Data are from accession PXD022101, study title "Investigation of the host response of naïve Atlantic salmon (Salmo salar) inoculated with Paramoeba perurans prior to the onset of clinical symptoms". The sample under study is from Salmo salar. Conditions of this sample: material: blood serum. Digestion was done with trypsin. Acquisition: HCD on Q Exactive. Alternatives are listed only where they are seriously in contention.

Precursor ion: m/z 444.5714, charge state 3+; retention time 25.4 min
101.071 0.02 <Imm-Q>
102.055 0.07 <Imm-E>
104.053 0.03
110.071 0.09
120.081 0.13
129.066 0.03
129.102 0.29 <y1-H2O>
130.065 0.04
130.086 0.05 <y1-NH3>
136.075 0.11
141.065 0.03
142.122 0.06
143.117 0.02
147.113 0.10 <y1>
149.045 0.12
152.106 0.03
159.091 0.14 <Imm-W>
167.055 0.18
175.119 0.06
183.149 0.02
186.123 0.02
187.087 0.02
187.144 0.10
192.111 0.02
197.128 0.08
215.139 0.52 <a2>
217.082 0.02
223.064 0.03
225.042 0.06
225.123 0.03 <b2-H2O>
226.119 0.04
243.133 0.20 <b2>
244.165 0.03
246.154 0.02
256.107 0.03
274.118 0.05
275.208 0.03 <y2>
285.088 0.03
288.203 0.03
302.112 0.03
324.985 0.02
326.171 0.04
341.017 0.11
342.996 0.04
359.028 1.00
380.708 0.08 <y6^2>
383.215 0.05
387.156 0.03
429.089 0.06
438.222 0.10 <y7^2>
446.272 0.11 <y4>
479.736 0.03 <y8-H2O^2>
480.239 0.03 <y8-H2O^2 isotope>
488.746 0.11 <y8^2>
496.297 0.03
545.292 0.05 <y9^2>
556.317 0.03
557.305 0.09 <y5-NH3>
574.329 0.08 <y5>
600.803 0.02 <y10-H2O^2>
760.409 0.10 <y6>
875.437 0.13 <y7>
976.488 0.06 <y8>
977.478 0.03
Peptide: IELTDWQGNKK - 0.99
Modified residues: none
Molecular formula: C59H94N16O19
Precursor error: +3.2 ppm
Share of listed intensity explained: 45%
Bond coverage: 8 of 10
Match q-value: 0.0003
Precursor neutral mass: 1330.692 Da